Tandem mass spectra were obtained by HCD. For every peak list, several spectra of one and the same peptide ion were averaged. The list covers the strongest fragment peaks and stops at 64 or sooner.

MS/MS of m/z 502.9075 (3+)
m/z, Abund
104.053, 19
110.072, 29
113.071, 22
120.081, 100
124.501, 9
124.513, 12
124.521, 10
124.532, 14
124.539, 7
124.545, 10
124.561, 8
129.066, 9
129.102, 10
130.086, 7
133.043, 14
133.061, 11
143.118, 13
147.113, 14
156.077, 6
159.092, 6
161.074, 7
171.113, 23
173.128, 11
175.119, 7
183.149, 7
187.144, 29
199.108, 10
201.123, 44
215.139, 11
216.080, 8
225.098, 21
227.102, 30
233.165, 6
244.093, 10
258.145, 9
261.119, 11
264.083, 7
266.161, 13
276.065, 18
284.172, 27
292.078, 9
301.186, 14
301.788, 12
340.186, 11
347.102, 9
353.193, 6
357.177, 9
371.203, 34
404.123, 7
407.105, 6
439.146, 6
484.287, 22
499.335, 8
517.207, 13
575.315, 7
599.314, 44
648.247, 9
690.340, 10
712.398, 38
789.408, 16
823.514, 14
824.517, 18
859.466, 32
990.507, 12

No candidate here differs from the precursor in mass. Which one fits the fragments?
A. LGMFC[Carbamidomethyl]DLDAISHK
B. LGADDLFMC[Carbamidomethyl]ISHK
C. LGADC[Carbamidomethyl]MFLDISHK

Pick C, LGADC[Carbamidomethyl]MFLDISHK.

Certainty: 0.99
Ion assignments:
- 104.05: immonium M
- 110.07: immonium H
- 120.08: immonium F
- 129.07: int. GA
- 129.10: y(1)-H2O
- 130.09: y(1)-NH3
- 133.04: immonium C(cam)
- 143.12: a(2)
- 147.11: y(1)
- 171.11: b(2)
- 173.13: int. IS-CO
- 201.12: int. IS
- 225.10: int. SH
- 244.09: int. GAD
- 264.08: int. C[Carbamidomethyl]M-CO
- 266.16: y(2)-H2O
- 276.07: int. DC[Carbamidomethyl]
- 284.17: y(2)
- 292.08: int. C[Carbamidomethyl]M
- 347.10: int. ADC[Carbamidomethyl]
- 353.19: y(3)-H2O
- 357.18: b(4)
- 371.20: y(3)
- 404.12: int. GADC[Carbamidomethyl]
- 407.11: int. DC[Carbamidomethyl]M
- 439.15: int. C[Carbamidomethyl]MF
- 484.29: y(4)
- 517.21: b(5)
- 599.31: y(5)
- 648.25: b(6)
- 712.40: y(6)
- 859.47: y(7)
- 990.51: y(8)